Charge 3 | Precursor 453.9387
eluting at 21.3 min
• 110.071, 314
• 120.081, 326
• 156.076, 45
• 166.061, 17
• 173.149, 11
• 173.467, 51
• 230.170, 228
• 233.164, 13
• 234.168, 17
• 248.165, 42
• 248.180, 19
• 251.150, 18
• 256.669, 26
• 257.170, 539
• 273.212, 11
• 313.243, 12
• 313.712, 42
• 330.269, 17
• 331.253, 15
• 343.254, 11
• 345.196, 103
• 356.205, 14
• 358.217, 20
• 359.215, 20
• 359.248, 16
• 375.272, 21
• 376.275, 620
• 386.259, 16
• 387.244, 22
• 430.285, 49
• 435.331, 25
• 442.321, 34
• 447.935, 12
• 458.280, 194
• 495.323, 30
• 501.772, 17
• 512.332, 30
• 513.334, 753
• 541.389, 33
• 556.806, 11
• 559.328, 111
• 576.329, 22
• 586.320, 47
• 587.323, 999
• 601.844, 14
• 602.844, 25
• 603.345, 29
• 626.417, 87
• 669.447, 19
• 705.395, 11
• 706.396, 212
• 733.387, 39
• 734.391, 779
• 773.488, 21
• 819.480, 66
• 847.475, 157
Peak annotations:
- 376.28: y1
- 513.33: y2
- 257.17: y2²⁺
- 626.42: y3
- 313.71: y3²⁺
- 773.49: y4
- 387.24: y4²⁺
- 345.20: b1
- 458.28: b2
- 587.32: b3
- 734.39: b4
- 847.48: b5
- 359.25: y1-NH3
- 495.32: y2-H2O
- 430.29: a2
- 559.33: a3
- 706.40: a4
- 819.48: a5
- 447.94: precursor-H2O³⁺
- 251.15: int. IH
- 110.07: imm. H
- 120.08: imm. F
- 230.17: intact tag
First choice: (+229.16)-DLEFIHK(+229.16), 99%
Chemical formula: C58[13C]8H104N12[15N]2O16
Intensity explained: 88%
Bonds covered: 6 of 6
Protein's organism: Chaetomium thermophilum
Measured neutral mass: 1358.794 Da
Order taken from the database: none

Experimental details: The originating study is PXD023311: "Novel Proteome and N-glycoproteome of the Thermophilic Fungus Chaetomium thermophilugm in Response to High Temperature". This one is from Thermochaetoides thermophila. The proteins had been digested by trypsin. These are HCD spectra acquired on Q Exactive Plus.